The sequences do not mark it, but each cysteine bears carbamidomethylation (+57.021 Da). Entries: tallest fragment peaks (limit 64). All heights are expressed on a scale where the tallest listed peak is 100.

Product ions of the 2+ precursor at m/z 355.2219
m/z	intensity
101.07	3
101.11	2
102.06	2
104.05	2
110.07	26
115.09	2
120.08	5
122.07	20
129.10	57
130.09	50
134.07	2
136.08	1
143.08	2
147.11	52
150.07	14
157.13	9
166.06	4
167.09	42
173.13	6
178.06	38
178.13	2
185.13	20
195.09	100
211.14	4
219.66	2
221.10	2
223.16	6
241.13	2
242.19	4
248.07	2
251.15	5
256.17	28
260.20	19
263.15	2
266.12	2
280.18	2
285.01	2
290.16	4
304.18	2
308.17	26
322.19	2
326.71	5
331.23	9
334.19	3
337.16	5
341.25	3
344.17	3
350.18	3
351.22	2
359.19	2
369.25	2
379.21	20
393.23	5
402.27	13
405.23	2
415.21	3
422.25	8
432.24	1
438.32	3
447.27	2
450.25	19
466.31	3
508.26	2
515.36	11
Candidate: GHIAALK
Confidence in the match: 99%
Alternative assignments: none found
PTMs: none; Formula: C32H56N10O8; Error: +1.4 ppm; Intensity explained: 79%; Backbone bonds with an ion: 6 of 6; Protein: UDP-glucose 4-epimerase (Gale, Q8R059); Position in protein: 249-255; Observed mass: 708.429 Da; Residues the ladder does not order: none
Fragment ions: 101.11 [imm(K)] | 110.07 [imm(H)] | 115.09 [internal AA-CO] | 129.10 [y1-H2O] | 130.09 [y1-NH3] | 143.08 [internal AA] | 147.11 [y1] | 157.13 [internal IA-CO] | 167.09 [a2] | 185.13 [internal IA] | 195.09 [b2] | 223.16 [internal HI-CO] | 242.19 [y2-H2O] | 251.15 [internal HI] | 256.17 [internal IAA] | 260.20 [y2] | 280.18 [a3] | 290.16 [b3-H2O] | 308.17 [b3] | 322.19 [internal HIA] | 326.71 [y6^2+] | 331.23 [y3] | 351.22 [a4] | 369.25 [internal IAAL] | 379.21 [b4] | 393.23 [internal HIAA] | 402.27 [y4] | 422.25 [a5] | 432.24 [b5-H2O] | 450.25 [b5] | 515.36 [y5]

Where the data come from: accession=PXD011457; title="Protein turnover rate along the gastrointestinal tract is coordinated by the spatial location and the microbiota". organism=Mus musculus. Enzymatic digestion was performed using trypsin. Fragmentation used: HCD.